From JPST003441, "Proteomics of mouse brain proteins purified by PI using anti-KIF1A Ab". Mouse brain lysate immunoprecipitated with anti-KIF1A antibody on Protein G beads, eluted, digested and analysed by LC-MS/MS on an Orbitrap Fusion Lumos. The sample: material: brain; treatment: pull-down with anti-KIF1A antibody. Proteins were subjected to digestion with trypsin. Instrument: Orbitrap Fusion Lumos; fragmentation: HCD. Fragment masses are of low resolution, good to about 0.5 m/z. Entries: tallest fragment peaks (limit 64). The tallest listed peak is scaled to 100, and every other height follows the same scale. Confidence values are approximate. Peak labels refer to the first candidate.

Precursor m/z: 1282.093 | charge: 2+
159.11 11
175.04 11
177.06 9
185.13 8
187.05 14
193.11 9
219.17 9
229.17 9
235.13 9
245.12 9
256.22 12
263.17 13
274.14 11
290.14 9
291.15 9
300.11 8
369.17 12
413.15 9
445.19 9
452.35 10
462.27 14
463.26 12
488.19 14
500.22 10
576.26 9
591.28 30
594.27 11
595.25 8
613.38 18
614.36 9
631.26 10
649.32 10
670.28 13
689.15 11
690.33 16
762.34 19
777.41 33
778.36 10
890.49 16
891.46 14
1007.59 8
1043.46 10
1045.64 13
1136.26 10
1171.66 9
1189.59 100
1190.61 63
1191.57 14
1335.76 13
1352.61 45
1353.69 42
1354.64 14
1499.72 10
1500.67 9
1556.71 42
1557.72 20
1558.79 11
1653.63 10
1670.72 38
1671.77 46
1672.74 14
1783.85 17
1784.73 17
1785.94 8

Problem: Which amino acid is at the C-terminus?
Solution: K = lysine.

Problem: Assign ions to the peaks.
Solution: 187.05 is b2; 256.22 is b3-18; 274.14 is b3; 369.17 is b4-18; 445.19 is y3-17; 462.27 is y3; 488.19 is b5; 591.28 is y4; 631.26 is b6-18; 649.32 is b6; 690.33 is y5; 762.34 is b7-18; 777.41 is y6; 778.36 is y6 13C; 890.49 is y7; 1007.59 is b9; 1189.59 is y10; 1190.61 is y10 13C; 1352.61 is y11; 1353.69 is y11 13C; 1499.72 is y12; 1500.67 is y12 13C; 1556.71 is y13; 1557.72 is y13 13C; 1670.72 is y14; 1671.77 is y14 13C; 1783.85 is y15; 1784.73 is y15 13C

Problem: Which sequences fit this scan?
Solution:
#1 SVSLTC(cm)MINGFYPSDISVEWEK (confident, 99%)

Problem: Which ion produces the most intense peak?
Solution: The m/z 1189.59 peak is y10, meaning the last 10 residues (PSDISVEWEK), charge 1+.

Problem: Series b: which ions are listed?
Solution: b2, b3, b5, b6 and b9.

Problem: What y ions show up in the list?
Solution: y3, y4, y5, y6, y7, y10, y11, y12, y13, y14 and y15.